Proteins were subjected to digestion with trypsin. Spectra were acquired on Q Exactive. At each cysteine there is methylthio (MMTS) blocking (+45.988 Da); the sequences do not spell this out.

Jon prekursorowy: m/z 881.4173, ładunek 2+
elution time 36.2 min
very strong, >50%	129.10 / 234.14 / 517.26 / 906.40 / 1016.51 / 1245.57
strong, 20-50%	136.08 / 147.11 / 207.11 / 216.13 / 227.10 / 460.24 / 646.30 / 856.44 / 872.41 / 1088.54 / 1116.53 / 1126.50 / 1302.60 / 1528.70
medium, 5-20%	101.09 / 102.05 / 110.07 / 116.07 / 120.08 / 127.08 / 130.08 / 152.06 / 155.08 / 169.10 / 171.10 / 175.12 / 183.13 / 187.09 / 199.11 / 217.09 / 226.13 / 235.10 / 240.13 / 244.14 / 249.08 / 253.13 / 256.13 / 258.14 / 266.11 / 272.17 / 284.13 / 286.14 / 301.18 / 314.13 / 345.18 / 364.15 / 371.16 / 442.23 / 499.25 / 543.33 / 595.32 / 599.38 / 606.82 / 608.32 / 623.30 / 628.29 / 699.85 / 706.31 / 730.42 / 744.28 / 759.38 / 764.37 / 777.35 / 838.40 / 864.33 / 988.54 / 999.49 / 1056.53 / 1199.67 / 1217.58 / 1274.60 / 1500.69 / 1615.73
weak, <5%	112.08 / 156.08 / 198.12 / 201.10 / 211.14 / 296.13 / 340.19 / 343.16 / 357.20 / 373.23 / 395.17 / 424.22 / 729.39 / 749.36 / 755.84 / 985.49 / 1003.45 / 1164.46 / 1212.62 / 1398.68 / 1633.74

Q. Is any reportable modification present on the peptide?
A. No.

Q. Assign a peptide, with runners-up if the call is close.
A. AYEADRAEPIEGPESK
How sure: 99%

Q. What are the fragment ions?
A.
147.11	y1
234.14	y2
460.24	y4
517.26	y5
646.30	y6
759.38	y7
856.44	y8
985.49	y9
1056.53	y10
1212.62	y11
606.82	y11^2
1398.68	y13
699.85	y13^2
764.37	y14^2
364.15	b3
706.31	b6
777.35	b7
906.40	b8
1003.45	b9
1116.53	b10
1245.57	b11
1302.60	b12
1528.70	b14
1615.73	b15
129.10	y1-H2O
216.13	y2-H2O
345.18	y3-H2O
442.23	y4-H2O
499.25	y5-H2O
628.29	y6-H2O
755.84	b14-H2O^2
207.11	a2
749.36	a7
1088.54	a10
1217.58	a11
1274.60	a12
1500.69	a14
872.41	parent-H2O^2
155.08	internal-GP
199.11	internal-EP-CO
211.14	internal-PI
227.10	internal-EP
266.11	internal-EGP-H2O
284.13	internal-EGP
296.13	internal-PES-H2O
314.13	internal-PES
340.19	internal-EPI
623.30	internal-PIEGPE
136.08	imm(Y)

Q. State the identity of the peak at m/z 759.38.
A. The annotation at m/z 759.38 is y7, which stands for the last 7 residues (IEGPESK), charge 1+.

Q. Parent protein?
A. Sugar phosphate transporter domain-containing protein (KY290_032918, A0ABQ7UDJ4), residues 81 to 96; the same sequence is also encoded elsewhere (other genes: 1).

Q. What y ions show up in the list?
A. y1, y2, y4, y5, y6, y7, y8, y9, y10, y11, y13 and y14.